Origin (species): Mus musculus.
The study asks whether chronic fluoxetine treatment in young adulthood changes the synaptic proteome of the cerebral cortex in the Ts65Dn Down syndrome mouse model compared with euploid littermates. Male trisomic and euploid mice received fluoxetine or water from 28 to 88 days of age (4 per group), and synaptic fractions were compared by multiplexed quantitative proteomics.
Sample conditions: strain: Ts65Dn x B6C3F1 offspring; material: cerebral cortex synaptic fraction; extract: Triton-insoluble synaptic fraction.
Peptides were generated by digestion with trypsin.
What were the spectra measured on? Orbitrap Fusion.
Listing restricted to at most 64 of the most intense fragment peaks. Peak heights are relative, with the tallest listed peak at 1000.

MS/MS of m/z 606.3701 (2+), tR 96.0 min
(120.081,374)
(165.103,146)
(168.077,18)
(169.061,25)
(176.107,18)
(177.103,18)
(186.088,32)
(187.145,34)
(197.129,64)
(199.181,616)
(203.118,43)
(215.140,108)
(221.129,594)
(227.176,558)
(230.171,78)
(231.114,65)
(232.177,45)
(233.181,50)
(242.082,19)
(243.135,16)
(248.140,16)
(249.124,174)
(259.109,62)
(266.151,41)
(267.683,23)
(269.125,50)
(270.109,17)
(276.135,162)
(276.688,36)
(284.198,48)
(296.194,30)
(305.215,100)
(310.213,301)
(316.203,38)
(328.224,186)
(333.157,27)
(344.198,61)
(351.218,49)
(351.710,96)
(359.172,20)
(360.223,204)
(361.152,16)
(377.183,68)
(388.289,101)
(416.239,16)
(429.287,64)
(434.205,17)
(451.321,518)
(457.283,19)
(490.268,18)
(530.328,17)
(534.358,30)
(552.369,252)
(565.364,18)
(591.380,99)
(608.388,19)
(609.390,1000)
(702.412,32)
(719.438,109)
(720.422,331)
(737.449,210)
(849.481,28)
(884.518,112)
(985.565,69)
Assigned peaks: y1 +K[+304.2071] 451.321, y2 +T 552.369, y3 +G 609.390, y4 +Q 737.449, y5 +F 884.518, y6 +T 985.565, b2 +IL 227.176, b3 +T 328.224, y2-H2O 534.358, y3-H2O 591.380, y4-H2O 719.438, y4-NH3 720.422, y4-H2O^2 360.223, b3-H2O 310.213, b4-H2O 457.283, a2 199.181, internal QG 186.088, internal LT-CO 187.145, internal LT-H2O 197.129, internal LT 215.140, internal TF-CO 221.129, internal TF-H2O 231.114, internal FQ-CO 248.140, internal TF 249.124, internal FQ 276.135, internal FQG 333.157, internal TFQ-H2O 359.172, internal TFQ 377.183, internal TFQG 434.205, internal LTFQ 490.268, Imm-F 120.081, tag ion 305.215
Likeliest peptide: ILTFQGTK[+304.2071] - very strong
Formula: C50[13C]7H95N11[15N]2O15 | Precursor mass error: +0.9 ppm | Share of listed intensity explained: 83% | Bond coverage: 6 of 7 | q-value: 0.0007 | Protein match: Neuronal cell adhesion molecule (Nrcam, Q810U4) | Species: Mus musculus | Observed mass: 1210.726 Da